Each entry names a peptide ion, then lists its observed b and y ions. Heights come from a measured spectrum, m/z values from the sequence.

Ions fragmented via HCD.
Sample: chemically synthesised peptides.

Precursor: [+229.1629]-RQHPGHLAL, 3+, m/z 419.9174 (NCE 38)
132.102;15 [y1]
193.639;1 [b1^2+]
203.139;10 [y2]
257.669;2 [b2^2+]
304.182;1 [y6^2+]
326.198;18 [b3^2+]
374.724;7 [b4^2+]
386.271;3 [b1]
403.235;55 [b5^2+]
471.765;100 [b6^2+]
528.307;4 [b7^2+]
651.389;13 [b3]
805.463;10 [b5]
942.522;2 [b6]

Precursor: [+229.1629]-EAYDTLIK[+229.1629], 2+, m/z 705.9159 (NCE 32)
359.213;57 [b1]
376.276;100 [y1]
430.250;38 [b2]
489.360;41 [y2]
593.313;22 [b3]
602.444;18 [y3]
703.492;72 [y4]
708.340;99 [b4]
809.388;39 [b5]
818.518;24 [y5]
922.472;60 [b6]
981.582;19 [y6]
1035.556;65 [b7]
1052.619;36 [y7]

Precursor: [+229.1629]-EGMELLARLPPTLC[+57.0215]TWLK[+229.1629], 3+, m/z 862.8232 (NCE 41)
359.213;31 [b1]
376.276;100 [y1]
416.234;28 [b2]
489.360;59 [y2]
547.275;28 [b3]
565.315;66 [b8^2+]
672.881;19 [y9^2+]
675.439;32 [y3]
676.317;82 [b4]
776.487;20 [y4]
789.401;85 [b5]
825.976;17 [b13^2+]
902.485;51 [b6]
905.991;12 [b14^2+]
936.517;20 [y5]
956.515;15 [b15^2+]
973.523;30 [b7]
1129.624;13 [b8]
1247.702;15 [y8]
1344.755;17 [y9]